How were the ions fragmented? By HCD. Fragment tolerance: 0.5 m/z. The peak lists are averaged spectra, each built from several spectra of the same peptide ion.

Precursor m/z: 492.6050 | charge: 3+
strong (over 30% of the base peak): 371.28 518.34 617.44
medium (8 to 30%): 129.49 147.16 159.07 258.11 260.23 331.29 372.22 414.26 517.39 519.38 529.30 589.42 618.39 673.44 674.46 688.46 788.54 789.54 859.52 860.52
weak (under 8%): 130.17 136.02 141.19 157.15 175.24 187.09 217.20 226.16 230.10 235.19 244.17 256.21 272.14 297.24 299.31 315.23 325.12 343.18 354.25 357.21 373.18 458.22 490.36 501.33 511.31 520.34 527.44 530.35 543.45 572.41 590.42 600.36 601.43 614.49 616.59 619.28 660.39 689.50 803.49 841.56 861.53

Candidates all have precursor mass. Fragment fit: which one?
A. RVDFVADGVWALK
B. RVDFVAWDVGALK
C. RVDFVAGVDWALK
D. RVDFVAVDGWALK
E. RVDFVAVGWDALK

Option A: RVDFVADGVWALK. A count of matched b and y ions gives 17 for A, 13 for B, 14 for C, 14 for D and 13 for E.

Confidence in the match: confident, 99%
Peaks accounted for: 130.17 -> y1-NH3 | 147.16 -> y1 | 159.07 -> immonium W | 256.21 -> b2 | 260.23 -> y2 | 331.29 -> y3 | 354.25 -> b3-NH3 | 371.28 -> b3 | 372.22 -> b3 M+1 | 501.33 -> b4-NH3 | 517.39 -> y4 | 518.34 -> b4 | 519.38 -> b4 M+1 | 589.42 -> a5 | 616.59 -> y5 | 617.44 -> b5 | 618.39 -> b5 M+1 | 660.39 -> y12++ | 673.44 -> y6 | 674.46 -> y6 M+1 | 688.46 -> b6 | 689.50 -> b6 M+1 | 788.54 -> y7 | 789.54 -> y7 M+1 | 803.49 -> b7 | 841.56 -> y8-H2O | 859.52 -> y8